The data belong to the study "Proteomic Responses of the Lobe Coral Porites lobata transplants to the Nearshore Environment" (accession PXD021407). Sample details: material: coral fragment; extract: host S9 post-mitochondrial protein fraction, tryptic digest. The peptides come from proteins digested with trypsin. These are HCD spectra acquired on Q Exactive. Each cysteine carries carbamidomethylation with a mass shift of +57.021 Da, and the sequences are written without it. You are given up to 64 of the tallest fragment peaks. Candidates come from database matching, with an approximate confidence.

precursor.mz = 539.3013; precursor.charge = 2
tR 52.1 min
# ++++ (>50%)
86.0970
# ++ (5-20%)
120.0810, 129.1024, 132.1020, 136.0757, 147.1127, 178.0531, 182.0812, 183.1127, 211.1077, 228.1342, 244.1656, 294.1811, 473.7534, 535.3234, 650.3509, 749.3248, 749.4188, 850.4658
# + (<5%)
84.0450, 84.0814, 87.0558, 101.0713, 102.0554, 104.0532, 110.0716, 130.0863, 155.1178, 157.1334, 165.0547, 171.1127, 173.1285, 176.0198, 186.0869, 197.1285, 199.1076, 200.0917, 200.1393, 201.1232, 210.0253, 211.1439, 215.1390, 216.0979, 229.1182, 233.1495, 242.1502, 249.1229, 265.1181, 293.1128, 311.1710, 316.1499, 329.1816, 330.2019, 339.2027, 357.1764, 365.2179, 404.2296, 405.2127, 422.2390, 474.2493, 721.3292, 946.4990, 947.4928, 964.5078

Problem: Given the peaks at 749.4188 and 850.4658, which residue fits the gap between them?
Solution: The difference is 101.0470, which corresponds to threonine (T), residue mass 101.0477.

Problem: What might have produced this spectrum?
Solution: INTVDIQFK (99%)

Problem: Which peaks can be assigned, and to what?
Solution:
84.0450,imm(Q-NH3)
84.0814,imm(K-NH3)
86.0970,imm(L/I)
87.0558,imm(N)
101.0713,imm(Q)
120.0810,imm(F)
129.1024,y1-H2O+
130.0863,y1-NH3+
147.1127,y1+
173.1285,internal TV-CO
183.1127,internal TV-H2O
200.1393,a2+
201.1232,internal TV
211.1077,b2-NH3+
216.0979,internal NT
228.1342,b2+
229.1182,internal DI
242.1502,internal IQ
294.1811,y2+
311.1710,b3-H2O+
316.1499,internal TVD
329.1816,b3+
357.1764,internal DIQ
404.2296,y3-H2O+
405.2127,y3-NH3+
422.2390,y3+
473.7534,y8-H2O++
474.2493,y8-NH3++
535.3234,y4+
650.3509,y5+
749.4188,y6+
850.4658,y7+
946.4990,y8-H2O+
964.5078,y8+

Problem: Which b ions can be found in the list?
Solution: b2 and b3.